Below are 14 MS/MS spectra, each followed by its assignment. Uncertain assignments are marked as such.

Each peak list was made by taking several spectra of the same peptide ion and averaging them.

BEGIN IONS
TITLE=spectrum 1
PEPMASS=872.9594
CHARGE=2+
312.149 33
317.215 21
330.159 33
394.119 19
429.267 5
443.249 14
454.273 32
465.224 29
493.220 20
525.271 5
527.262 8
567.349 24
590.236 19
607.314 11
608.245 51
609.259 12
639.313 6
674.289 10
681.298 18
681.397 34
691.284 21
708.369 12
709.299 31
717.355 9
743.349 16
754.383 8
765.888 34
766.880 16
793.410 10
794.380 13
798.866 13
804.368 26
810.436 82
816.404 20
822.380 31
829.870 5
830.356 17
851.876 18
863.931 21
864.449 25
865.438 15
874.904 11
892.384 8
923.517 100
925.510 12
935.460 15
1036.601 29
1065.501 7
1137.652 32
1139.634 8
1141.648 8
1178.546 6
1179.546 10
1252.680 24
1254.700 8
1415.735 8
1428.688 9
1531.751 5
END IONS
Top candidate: LTDYDTLLENIHGLK
Posterior probability: 99%
Elemental formula: C78H125N19O26
Calculated mass: 1743.9043 Da
What each peak is:
312.149	b(3)-H2O
317.215	y(3)
330.159	b(3)
394.119	int(DYD)
443.249	int(DTLL)
454.273	y(4)
465.224	a(4)
493.220	b(4)
567.349	y(5)
590.236	b(5)-H2O
608.245	b(5)
681.298	a(6)
681.397	y(6)
691.284	b(6)-H2O
708.369	y(12) 2+
709.299	b(6)
743.349	b(13) 2+
765.888	y(13) 2+
793.410	y(7)-NH3
794.380	a(7)
804.368	b(7)-H2O
810.436	y(7)
816.404	y(14) 2+
822.380	b(7)
863.931	precursor-H2O 2+
864.449	precursor-NH3 2+
923.517	y(8)
935.460	b(8)
1036.601	y(9)
1137.652	y(10)
1178.546	b(10)
1252.680	y(11)
1415.735	y(12)
1428.688	b(12)

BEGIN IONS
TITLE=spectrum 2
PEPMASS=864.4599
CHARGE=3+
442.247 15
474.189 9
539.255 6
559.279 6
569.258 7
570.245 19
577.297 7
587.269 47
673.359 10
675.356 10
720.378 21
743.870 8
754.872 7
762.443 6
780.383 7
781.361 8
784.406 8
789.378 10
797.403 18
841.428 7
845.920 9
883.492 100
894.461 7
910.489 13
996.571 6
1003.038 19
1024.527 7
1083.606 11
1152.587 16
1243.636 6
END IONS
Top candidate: NSTGNLPILNQPVC(+57.02)SIPLGSWVPK
Posterior probability: 90%
Elemental formula: C116H187N31O34S
Calculated mass: 2590.3577 Da
What each peak is:
442.247	y(8) 2+
474.189	b(5)
559.279	a(6)
569.258	b(6)-H2O
570.245	b(6)-NH3
587.269	b(6)
673.359	y(6)
720.378	y(13) 2+
780.383	b(8)-NH3
784.406	y(14) 2+
797.403	b(8)
841.428	y(15) 2+
883.492	y(8)
910.489	b(9)
996.571	y(9)
1003.038	y(18) 2+
1024.527	b(10)
1083.606	y(10)
1152.587	b(11)
1243.636	y(11)

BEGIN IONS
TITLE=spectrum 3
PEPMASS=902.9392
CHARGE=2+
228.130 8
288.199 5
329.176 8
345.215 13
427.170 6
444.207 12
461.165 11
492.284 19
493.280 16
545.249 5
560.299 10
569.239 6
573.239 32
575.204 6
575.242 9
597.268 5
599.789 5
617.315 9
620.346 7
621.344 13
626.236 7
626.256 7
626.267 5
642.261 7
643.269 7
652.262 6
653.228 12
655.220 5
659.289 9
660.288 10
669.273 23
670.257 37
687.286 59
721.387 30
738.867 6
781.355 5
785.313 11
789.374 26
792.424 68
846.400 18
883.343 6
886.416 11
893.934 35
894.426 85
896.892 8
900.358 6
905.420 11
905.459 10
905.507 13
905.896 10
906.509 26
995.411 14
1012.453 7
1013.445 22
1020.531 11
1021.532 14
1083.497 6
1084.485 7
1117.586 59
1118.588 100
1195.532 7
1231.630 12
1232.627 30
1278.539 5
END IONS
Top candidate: LNTDEN(+0.98)PDIATQFGIR
Posterior probability: 98%
Elemental formula: C77H121N21O29
Calculated mass: 1803.8639 Da
What each peak is:
228.130	b(2)
288.199	y(2)
329.176	b(3)
345.215	y(3)
427.170	b(4)-NH3
444.207	b(4)
492.284	y(4)
545.249	a(5)
573.239	b(5)
620.346	y(5)
670.257	b(6)-H2O
721.387	y(6)
738.867	y(13) 2+
785.313	b(7)
789.374	y(14) 2+
792.424	y(7)
846.400	y(15) 2+
883.343	b(8)-NH3
893.934	precursor-H2O 2+
894.426	precursor-NH3 2+
900.358	b(8)
905.507	y(8)
995.411	b(9)-H2O
1013.445	b(9)
1020.531	y(9)
1021.532	y(9) isotope
1084.485	b(10)
1117.586	y(10)
1232.627	y(11)

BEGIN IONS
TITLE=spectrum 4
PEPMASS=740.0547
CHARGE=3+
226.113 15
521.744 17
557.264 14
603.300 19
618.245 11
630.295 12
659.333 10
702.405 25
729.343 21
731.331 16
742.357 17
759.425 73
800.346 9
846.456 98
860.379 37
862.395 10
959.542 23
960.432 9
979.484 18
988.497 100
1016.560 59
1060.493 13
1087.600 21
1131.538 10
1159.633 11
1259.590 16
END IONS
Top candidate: NKPSTGSGMLSAAGLSGGTTAKPK
Posterior probability: 90%
Elemental formula: C92H160N28O33S
Calculated mass: 2217.1423 Da
What each peak is:
226.113	b(2)-NH3
521.744	b(11)-H2O 2+
557.264	b(12)-H2O 2+
630.295	b(14) 2+
659.333	y(22) 3+
702.405	y(7)
729.343	b(8)
759.425	y(8)
846.456	y(9)
860.379	b(9)
959.542	y(10)
988.497	y(22) 2+
1016.560	y(11)
1060.493	b(11)
1087.600	y(12)
1131.538	b(12)
1259.590	b(14)

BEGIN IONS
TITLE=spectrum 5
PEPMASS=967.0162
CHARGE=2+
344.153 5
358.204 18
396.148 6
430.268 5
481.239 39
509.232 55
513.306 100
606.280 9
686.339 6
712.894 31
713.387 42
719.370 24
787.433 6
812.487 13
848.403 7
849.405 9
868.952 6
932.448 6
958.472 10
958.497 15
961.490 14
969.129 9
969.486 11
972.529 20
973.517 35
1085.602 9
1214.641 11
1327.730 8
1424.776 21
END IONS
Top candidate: PTYFPIELC(+57.02)SLVPLQR
Posterior probability: 90%
Elemental formula: C90H141N21O24S
Calculated mass: 1932.0179 Da
What each peak is:
344.153	b(3)-H2O
358.204	int(FPI)
481.239	a(4)
509.232	b(4)
513.306	y(4)
606.280	b(5)
712.894	y(12) 2+
713.387	y(12) 2+ isotope
719.370	b(6)
812.487	y(7)
848.403	b(7)
958.497	precursor-NH3 2+
961.490	b(8)
972.529	y(8)
1085.602	y(9)
1214.641	y(10)
1327.730	y(11)
1424.776	y(12)

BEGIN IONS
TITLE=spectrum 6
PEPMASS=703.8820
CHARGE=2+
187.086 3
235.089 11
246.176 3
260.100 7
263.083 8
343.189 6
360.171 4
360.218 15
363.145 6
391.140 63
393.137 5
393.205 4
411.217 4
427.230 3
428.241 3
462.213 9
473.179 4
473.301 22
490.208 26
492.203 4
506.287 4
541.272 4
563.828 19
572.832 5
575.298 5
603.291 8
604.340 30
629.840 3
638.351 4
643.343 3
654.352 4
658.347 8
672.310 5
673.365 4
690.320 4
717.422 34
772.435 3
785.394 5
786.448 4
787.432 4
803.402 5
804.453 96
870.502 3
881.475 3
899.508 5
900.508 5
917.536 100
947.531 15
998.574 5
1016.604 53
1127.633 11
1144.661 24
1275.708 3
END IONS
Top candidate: MMQVLSLMLNVK
Posterior probability: 99%
Elemental formula: C61H111N15O16S3
Calculated mass: 1405.7495 Da
What each peak is:
235.089	a(2)
246.176	y(2)
260.100	int(MQ)
263.083	b(2)
343.189	y(3)-NH3
360.218	y(3)
363.145	a(3)
391.140	b(3)
428.241	int(QVLS)
462.213	a(4)
473.179	b(4)-NH3
473.301	y(4)
490.208	b(4)
563.828	y(10)-H2O 2+
572.832	y(10) 2+
575.298	a(5)
603.291	b(5)
604.340	y(5)
629.840	y(11)-NH3 2+
638.351	y(11) 2+
672.310	b(6)-H2O
690.320	b(6)
717.422	y(6)
785.394	b(7)-H2O
786.448	y(7)-H2O
787.432	y(7)-NH3
803.402	b(7)
804.453	y(7)
900.508	y(8)-NH3
917.536	y(8)
1016.604	y(9)
1127.633	y(10)-NH3
1144.661	y(10)
1275.708	y(11)

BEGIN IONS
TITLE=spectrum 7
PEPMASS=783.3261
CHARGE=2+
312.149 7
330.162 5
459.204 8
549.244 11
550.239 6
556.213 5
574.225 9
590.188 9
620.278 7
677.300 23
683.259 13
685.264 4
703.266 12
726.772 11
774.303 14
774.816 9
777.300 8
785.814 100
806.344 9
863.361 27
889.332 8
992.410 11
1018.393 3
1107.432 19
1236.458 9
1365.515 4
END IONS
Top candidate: LSEEDEGEGAGDTEK
Posterior probability: 99%
Elemental formula: C61H96N16O32
Calculated mass: 1564.6377 Da
What each peak is:
312.149	b(3)-H2O
330.162	b(3)
459.204	b(4)
549.244	y(5)
550.239	y(5) isotope
556.213	b(5)-H2O
574.225	b(5)
620.278	y(6)
677.300	y(7)
683.259	y(13) 2+
685.264	b(6)-H2O
703.266	b(6)
726.772	y(14) 2+
774.303	precursor-H2O 2+
774.816	precursor-NH3 2+
806.344	y(8)
863.361	y(9)
889.332	b(8)
992.410	y(10)
1107.432	y(11)
1236.458	y(12)
1365.515	y(13)

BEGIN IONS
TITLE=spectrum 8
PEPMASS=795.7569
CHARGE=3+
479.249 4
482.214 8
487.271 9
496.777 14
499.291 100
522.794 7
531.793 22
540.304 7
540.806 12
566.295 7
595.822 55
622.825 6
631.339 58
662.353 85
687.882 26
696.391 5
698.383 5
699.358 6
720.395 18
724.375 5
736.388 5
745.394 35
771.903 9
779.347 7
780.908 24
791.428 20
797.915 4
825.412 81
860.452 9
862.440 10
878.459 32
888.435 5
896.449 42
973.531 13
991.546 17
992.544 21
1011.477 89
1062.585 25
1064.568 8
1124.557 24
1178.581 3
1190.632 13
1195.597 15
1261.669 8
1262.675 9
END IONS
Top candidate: LLDHLQASLAQALDAYYPVAGR
Posterior probability: 99%
Elemental formula: C108H169N29O32
Calculated mass: 2384.2488 Da
What each peak is:
479.249	b(4)
487.271	b(9)-H2O 2+
499.291	y(5)
522.794	b(10)-H2O 2+
531.793	b(10) 2+
595.822	b(11) 2+
622.825	b(12)-NH3 2+
631.339	b(12) 2+
662.353	y(6)
687.882	b(13) 2+
720.395	b(6)
736.388	b(14)-H2O 2+
745.394	b(14) 2+
771.903	b(15)-H2O 2+
780.908	b(15) 2+
791.428	b(7)
825.412	y(7)
860.452	b(8)-H2O
862.440	b(16) 2+
878.459	b(8)
888.435	y(17)-H2O 2+
896.449	y(8)
973.531	b(9)-H2O
991.546	b(9)
992.544	b(9) isotope
1011.477	y(9)
1062.585	b(10)
1124.557	y(10)
1178.581	y(11)-NH3
1190.632	b(11)
1195.597	y(11)
1261.669	b(12)
1262.675	b(12) isotope

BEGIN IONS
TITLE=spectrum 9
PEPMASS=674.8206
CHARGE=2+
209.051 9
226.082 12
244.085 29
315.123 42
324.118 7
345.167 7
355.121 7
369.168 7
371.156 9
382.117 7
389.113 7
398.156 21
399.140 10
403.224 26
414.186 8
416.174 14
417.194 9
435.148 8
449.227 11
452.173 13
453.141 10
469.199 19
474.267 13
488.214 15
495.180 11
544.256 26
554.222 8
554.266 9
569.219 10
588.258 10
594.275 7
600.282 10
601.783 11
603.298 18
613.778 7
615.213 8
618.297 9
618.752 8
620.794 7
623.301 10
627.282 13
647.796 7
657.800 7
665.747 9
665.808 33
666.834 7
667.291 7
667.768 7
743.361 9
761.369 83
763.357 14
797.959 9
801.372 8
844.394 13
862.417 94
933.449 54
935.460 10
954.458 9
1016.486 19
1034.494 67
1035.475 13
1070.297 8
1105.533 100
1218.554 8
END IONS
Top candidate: NEATATSAEALDR
Posterior probability: 99%
Elemental formula: C53H89N17O24
Calculated mass: 1347.6266 Da
What each peak is:
226.082	b(2)-H2O
244.085	b(2)
315.123	b(3)
345.167	int(ATAT)
398.156	b(4)-H2O
399.140	b(4)-NH3
403.224	y(3)
416.174	b(4)
469.199	b(5)-H2O
474.267	y(4)
544.256	y(11)-H2O 2+
588.258	b(6)
603.298	y(5)
665.808	precursor-H2O 2+
743.361	y(7)-H2O
761.369	y(7)
844.394	y(8)-H2O
862.417	y(8)
933.449	y(9)
1016.486	y(10)-H2O
1034.494	y(10)
1105.533	y(11)

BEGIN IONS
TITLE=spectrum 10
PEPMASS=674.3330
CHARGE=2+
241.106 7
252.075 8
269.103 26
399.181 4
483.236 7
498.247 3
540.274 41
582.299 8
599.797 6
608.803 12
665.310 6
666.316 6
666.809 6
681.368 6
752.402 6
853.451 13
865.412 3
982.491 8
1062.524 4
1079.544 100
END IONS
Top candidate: MHPETAVVHGGGR
Posterior probability: 99%
Elemental formula: C56H90N20O17S
Calculated mass: 1346.6514 Da
What each peak is:
241.106	a(2)
269.103	b(2)
399.181	int(PETA)
483.236	y(5)
498.247	int(PETAV)
540.274	y(11) 2+
582.299	y(6)
599.797	y(12)-H2O 2+
608.803	y(12) 2+
681.368	y(7)
752.402	y(8)
853.451	y(9)
865.412	b(8)
982.491	y(10)
1062.524	y(11)-NH3
1079.544	y(11)

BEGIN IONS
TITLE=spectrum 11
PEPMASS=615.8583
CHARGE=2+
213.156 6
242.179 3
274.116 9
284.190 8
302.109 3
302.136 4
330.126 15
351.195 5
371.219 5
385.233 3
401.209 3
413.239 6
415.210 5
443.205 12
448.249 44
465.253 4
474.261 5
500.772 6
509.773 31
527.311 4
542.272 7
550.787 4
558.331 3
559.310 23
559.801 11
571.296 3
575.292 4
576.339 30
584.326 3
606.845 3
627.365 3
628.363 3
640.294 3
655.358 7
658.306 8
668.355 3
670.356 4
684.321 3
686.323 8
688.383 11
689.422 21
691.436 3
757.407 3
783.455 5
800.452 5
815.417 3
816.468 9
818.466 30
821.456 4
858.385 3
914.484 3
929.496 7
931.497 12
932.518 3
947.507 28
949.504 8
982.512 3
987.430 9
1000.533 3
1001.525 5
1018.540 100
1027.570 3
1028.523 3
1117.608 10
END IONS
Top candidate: LVAEELKPFGK
Posterior probability: 99%
Elemental formula: C58H95N13O16
Calculated mass: 1229.7020 Da
What each peak is:
213.156	b(2)
242.179	int(LK)
284.190	b(3)
330.126	int(AEE)
351.195	y(3)
371.219	int(ELK)
385.233	a(4)
413.239	b(4)
443.205	int(AEEL)
448.249	y(4)
465.253	y(8)-H2O 2+
474.261	y(8) 2+
500.772	y(9)-H2O 2+
509.773	y(9) 2+
542.272	b(5)
550.787	y(10)-NH3 2+
559.310	y(10) 2+
576.339	y(5)
606.845	precursor-H2O 2+
627.365	a(6)
655.358	b(6)
689.422	y(6)
783.455	b(7)
800.452	y(7)-H2O
818.466	y(7)
929.496	y(8)-H2O
947.507	y(8)
1000.533	y(9)-H2O
1001.525	y(9)-NH3
1018.540	y(9)
1027.570	b(9)
1117.608	y(10)

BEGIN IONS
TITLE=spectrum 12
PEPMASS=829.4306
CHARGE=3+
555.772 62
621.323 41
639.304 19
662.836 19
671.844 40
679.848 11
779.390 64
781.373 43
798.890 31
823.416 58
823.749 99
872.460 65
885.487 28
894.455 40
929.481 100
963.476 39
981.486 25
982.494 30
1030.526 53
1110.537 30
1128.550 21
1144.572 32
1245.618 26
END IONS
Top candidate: NPAQLDAALSFLTNTGPDSLDVVK
Posterior probability: 90%
Elemental formula: C109H176N28O38
Calculated mass: 2485.2700 Da
What each peak is:
639.304	b(6)
679.848	y(13) 2+
781.373	b(8)
823.416	precursor-H2O 3+
823.749	precursor-NH3 3+
872.460	y(8)
894.455	b(9)
929.481	y(9)
963.476	b(10)-H2O
981.486	b(10)
982.494	b(10) isotope
1030.526	y(10)
1110.537	b(11)-H2O
1128.550	b(11)
1144.572	y(11)
1245.618	y(12)

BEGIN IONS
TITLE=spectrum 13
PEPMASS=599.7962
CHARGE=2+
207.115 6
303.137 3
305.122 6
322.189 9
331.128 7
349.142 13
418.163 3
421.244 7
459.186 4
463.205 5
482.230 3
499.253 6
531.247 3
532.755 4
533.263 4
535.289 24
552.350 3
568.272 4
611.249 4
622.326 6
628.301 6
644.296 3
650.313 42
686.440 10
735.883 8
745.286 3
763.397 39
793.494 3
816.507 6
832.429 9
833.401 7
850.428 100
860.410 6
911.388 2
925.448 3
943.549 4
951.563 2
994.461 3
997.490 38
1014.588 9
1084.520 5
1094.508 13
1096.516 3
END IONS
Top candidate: NSFSLDNVFR
Posterior probability: 99%
Elemental formula: C53H79N15O17
Calculated mass: 1197.5778 Da
What each peak is:
349.142	b(3)
418.163	b(4)-H2O
421.244	y(3)
463.205	int(FSLD)
499.253	y(8) 2+
531.247	b(5)-H2O
535.289	y(4)
650.313	y(5)
763.397	y(6)
833.401	y(7)-NH3
850.428	y(7)
997.490	y(8)
1084.520	y(9)

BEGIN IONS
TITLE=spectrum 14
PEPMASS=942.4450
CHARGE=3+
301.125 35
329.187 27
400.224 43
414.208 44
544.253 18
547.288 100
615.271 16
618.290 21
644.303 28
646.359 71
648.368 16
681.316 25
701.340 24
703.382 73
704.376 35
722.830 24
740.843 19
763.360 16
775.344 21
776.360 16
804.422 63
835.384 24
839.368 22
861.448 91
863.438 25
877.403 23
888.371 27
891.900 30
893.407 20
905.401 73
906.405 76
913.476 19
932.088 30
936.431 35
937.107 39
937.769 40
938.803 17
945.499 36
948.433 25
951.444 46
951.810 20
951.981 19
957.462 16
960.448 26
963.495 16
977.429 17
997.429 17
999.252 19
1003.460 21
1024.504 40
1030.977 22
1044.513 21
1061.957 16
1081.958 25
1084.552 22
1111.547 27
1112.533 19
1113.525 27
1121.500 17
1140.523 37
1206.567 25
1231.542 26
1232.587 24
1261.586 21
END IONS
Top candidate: NWLTFNEPQ(+0.98)TFTSFSYGTGVFAPGR
Posterior probability: 55%
Other contenders: NWLTFN(+0.98)EPQTFTSFSYGTGVFAPGR [45%]
These differ only in where the modification sits.
What each peak is, taking the likeliest candidate:
301.125	b(2)
329.187	y(3)
400.224	y(4)
414.208	b(3)
547.288	y(5)
644.303	b(5)-H2O
646.359	y(6)
703.382	y(7)
704.376	y(7) isotope
776.360	b(6)
804.422	y(8)
861.448	y(9)
877.403	a(7)
888.371	b(7)-NH3
905.401	b(7)
906.405	b(7) isotope
936.431	precursor-H2O 3+
1024.504	y(10)
1111.547	y(11)
1112.533	y(11) isotope
1206.567	y(22) 2+

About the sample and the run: In terms of species, the sample is from Zea mays. The data were collected using CID fragmentation.